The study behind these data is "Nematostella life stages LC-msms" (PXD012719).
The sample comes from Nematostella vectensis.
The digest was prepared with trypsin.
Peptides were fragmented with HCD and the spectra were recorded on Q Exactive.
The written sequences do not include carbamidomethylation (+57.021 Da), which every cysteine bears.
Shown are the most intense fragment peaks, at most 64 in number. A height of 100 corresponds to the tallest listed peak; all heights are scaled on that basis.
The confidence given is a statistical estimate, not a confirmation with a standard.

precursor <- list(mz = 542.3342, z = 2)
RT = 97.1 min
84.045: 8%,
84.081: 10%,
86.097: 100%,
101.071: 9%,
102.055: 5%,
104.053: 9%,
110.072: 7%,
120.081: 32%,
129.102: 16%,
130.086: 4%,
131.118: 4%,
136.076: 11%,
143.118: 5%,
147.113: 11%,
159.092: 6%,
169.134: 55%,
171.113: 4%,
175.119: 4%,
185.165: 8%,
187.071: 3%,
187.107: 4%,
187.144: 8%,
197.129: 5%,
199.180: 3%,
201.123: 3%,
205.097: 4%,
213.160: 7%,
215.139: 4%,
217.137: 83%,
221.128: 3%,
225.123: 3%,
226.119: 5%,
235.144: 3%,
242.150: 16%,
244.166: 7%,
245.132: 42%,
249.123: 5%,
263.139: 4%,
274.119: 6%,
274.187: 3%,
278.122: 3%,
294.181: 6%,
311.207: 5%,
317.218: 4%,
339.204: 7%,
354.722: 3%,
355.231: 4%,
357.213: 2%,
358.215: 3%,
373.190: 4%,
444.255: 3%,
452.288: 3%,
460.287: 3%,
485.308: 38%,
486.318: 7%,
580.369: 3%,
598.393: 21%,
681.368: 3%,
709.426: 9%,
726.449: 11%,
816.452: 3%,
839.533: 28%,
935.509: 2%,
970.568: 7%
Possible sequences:
1. IMLQLPAGLK	secure
Precursor mass error: +1.5 ppm; Explained intensity: 65%; Bonds covered: 7 of 9; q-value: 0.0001; Residues the ladder does not order: P6-A7, G8-L9
Identified fragments: 84.045 -> immonium Q-NH3 | 84.081 -> immonium K-NH3 | 86.097 -> immonium L/I | 101.071 -> immonium Q | 104.053 -> immonium M | 129.102 -> y1-H2O | 130.086 -> y1-NH3 | 143.118 -> int GL-CO | 147.113 -> y1 | 171.113 -> int GL | 217.137 -> a2 | 226.119 -> int PAG | 242.150 -> int LQ | 245.132 -> b2 | 317.218 -> y3 | 339.204 -> int QLP | 355.231 -> int LQL | 358.215 -> b3 | 373.190 -> int MLQ | 452.288 -> int LQLP | 485.308 -> y5 | 598.393 -> y6 | 709.426 -> y7-NH3 | 726.449 -> y7 | 839.533 -> y8 | 970.568 -> y9